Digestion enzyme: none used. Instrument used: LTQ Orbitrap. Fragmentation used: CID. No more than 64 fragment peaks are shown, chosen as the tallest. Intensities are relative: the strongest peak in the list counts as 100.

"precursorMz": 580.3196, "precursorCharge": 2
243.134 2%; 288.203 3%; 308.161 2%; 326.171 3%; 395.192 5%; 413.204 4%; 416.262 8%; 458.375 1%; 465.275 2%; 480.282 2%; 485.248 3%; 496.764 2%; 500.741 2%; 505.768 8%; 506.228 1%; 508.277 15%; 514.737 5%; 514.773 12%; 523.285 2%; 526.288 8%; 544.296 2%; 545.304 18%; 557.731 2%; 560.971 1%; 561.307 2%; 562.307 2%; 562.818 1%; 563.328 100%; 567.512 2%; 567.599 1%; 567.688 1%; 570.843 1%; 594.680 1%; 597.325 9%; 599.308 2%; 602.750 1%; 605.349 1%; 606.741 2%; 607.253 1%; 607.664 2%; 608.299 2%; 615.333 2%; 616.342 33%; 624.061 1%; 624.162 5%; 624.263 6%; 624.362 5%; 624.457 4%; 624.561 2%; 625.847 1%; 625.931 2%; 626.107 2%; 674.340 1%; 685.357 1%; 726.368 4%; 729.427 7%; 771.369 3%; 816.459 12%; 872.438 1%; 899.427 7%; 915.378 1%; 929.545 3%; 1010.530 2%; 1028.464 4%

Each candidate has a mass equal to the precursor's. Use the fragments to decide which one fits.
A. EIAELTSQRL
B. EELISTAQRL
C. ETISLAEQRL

C, sequence ETISLAEQRL. The counts of b and y ions that match are 5 for A, 4 for B and 12 for C.

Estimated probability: 99%
Interpreted peaks:
mz,ion
288.203,y2
326.171,b3-H2O
413.204,b4-H2O
416.262,y3
465.275,y8(2+)
485.248,int. AEQR
505.768,b9-H2O(2+)
514.773,b9(2+)
526.288,b5-H2O
544.296,b5
545.304,y4
597.325,b6-H2O
615.333,b6
616.342,y5
726.368,b7-H2O
729.427,y6
816.459,y7
872.438,b8
929.545,y8
1010.530,b9-H2O